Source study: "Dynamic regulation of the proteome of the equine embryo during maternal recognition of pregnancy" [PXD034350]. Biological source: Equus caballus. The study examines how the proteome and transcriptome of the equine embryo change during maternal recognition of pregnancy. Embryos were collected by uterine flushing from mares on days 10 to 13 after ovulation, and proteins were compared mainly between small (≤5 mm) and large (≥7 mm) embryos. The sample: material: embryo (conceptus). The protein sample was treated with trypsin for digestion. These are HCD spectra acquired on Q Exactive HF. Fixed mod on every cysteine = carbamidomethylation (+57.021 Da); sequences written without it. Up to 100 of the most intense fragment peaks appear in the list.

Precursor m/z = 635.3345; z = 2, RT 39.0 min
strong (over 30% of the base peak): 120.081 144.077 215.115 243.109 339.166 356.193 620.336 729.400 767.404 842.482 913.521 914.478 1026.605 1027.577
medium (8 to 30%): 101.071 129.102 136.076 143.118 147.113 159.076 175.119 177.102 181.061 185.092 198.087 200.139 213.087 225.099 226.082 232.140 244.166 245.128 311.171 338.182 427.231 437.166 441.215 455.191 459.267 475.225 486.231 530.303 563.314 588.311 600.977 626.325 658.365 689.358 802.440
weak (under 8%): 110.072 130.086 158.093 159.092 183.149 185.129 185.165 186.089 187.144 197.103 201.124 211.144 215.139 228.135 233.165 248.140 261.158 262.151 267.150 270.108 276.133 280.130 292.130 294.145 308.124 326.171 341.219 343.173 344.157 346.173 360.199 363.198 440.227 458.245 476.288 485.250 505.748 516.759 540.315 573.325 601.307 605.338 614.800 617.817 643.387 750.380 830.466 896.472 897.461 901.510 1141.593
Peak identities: 175.119 = y1 +R, 262.151 = y2 +S, 363.198 = y3 +T, 476.288 = y4 +L, 563.314 = y5 +S, 620.336 = y6 +G, 767.404 = y7 +F, 914.478 = y8 +F, 1141.593 = y10 +NL, 243.109 = b2 +QN, 356.193 = b3 +L, 158.093 = y1-NH3, 346.173 = y3-NH3, 750.380 = y7-NH3, 225.099 = b2-H2O, 226.082 = b2-NH3, 338.182 = b3-H2O, 339.166 = b3-NH3, 485.250 = b4-H2O, 486.231 = b4-NH3, 101.071 = a1, 215.115 = a2, 626.325 = prec-H2O 2+, 187.144 = int. LT-CO, 200.139 = int. NL-CO, 201.124 = int. SL, 215.139 = int. LT, 228.135 = int. NL, 233.165 = int. LF-CO, 261.158 = int. LF, 292.130 = int. FGS, 120.081 = Imm-F
Best hit: QNLFFGSLTSR
Estimated confidence: 0.99
Other possibilities: none
Modified residues: none; Monoisotopic mass: 1268.6513 Da; Bonds covered: 10 of 10; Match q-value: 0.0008; From protein: Mitochondrial import inner membrane translocase subunit TIM50 (TIMM50, A0A9L0SUN6); Location: 382-392; Species: Equus caballus; Stretches of unproven order: none